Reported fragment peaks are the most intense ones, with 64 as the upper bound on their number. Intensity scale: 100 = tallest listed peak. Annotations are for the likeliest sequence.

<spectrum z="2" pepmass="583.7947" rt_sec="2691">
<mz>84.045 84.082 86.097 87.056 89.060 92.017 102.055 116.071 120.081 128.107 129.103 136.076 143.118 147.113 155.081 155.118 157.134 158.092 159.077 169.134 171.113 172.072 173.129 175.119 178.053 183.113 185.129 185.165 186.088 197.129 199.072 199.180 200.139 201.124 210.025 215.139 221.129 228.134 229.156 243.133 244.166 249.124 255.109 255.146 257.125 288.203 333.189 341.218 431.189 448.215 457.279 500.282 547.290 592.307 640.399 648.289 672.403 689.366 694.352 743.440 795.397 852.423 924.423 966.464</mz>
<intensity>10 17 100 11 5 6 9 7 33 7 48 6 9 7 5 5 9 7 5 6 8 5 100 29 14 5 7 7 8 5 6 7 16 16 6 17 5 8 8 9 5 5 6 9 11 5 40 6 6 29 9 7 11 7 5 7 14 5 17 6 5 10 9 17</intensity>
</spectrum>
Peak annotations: y1 +R (175.12), y3 +GT (333.19), y4 +N(+0.98) (448.22), y5 +V (547.29), y6 +F (694.35), y7 +T (795.40), y8 +G (852.42), y9 +N (966.46), b2 +SI (201.12), y1-NH3 (158.09), y4-NH3 (431.19), b2-H2O (183.11), a2 (173.13), int(GT) (159.08), int(NG) (172.07), int(IN-CO) (200.14), int(TF-CO) (221.13), int(IN) (228.13), int(TF) (249.12), imm. L/I (86.10), imm. N (87.06), imm. F (120.08)
Proposed sequence: SINGTFVN(+0.98)GTR
Probability: 99%
Modified residues: deamidation on N8 | Calculated monoisotopic mass: 1165.5728 Da | Precursor error: +1.8 ppm | Explained intensity: 57% | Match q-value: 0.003 | Observed mass: 1165.575 Da | Residues the ladder does not order: S1-I2, G9-T10

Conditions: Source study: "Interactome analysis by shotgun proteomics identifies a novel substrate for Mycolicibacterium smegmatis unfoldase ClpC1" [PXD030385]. The specimen is from Mycolicibacterium smegmatis MC2 155. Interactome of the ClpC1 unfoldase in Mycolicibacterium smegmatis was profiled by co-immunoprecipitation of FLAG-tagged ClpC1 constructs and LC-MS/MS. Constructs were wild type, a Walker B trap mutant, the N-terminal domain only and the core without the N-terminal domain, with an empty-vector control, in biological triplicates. The sample: strain: MC2155; treatment: anti-FLAG co-immunoprecipitation. Protease: trypsin. Mass spectrometer: Q Exactive.